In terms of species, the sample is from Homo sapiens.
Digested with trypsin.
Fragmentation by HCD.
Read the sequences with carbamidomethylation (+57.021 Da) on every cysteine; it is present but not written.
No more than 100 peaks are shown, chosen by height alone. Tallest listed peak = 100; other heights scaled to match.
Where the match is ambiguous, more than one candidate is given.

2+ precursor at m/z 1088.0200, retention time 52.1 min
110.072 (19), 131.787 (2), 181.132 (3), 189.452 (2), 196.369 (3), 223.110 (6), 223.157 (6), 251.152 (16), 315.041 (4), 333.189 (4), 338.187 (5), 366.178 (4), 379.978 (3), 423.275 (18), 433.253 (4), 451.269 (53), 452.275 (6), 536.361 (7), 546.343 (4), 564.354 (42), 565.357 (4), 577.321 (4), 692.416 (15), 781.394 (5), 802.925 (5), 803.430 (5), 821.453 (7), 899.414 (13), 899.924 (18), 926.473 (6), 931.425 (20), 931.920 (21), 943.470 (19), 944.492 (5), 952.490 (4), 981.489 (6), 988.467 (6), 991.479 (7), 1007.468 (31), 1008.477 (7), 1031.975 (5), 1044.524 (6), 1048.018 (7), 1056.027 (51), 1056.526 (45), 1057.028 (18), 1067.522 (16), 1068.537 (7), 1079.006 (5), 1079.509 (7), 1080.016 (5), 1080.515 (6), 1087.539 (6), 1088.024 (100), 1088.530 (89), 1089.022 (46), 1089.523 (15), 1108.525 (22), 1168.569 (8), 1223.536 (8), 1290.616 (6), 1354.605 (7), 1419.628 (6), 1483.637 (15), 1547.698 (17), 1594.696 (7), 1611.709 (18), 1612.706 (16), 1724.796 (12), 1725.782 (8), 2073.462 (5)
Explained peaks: 110.072 is imm. H | 223.157 is int IH-CO | 251.152 is int IH | 333.189 is y3 | 338.187 is int SIH | 423.275 is a4 | 433.253 is b4-H2O | 451.269 is b4 | 452.275 is b4 isotope | 536.361 is a5 | 546.343 is b5-H2O | 564.354 is b5 | 565.357 is b5 isotope | 577.321 is y5 | 692.416 is b6 | 821.453 is b7 | 931.425 is y16 2+ | 931.920 is y16 2+ isotope | 943.470 is y9-CH4SO | 952.490 is b8 | 1007.468 is y9 | 1008.477 is y9 isotope | 1044.524 is y10-CH4SO | 1056.027 is precursor-CH4SO 2+ | 1056.526 is precursor-CH4SO 2+ isotope | 1057.028 is precursor-CH4SO 2+ 2nd isotope | 1067.522 is b9 | 1079.006 is precursor-H2O 2+ | 1079.509 is precursor-H2O 2+ isotope | 1080.016 is precursor-H2O 2+ 2nd isotope | 1080.515 is precursor-H2O 2+ 3rd isotope | 1088.024 is precursor 2+ | 1088.530 is precursor 2+ isotope | 1108.525 is y10 | 1168.569 is b10 | 1223.536 is y11 | 1354.605 is y12 | 1419.628 is y13-CH4SO | 1483.637 is y13 | 1547.698 is y14-CH4SO | 1594.696 is y14-NH3 | 1611.709 is y14 | 1612.706 is y14 isotope | 1724.796 is y15
Leading candidate: ISIHIQEMDTPGEM(+15.99)LMTGR
Chance of being right: 85%
Other candidates: ISIHIQEMDTPGEMLM(+15.99)TGR (confidence 10%)
Mods: oxidation on M14; Elemental formula: C90H151N25O31S3; Precursor mass error: +3.9 ppm; Cleavages seen: 10 of 18; Residues the ladder does not order: I1-I3, P11-M14, L15-M16, T17-R19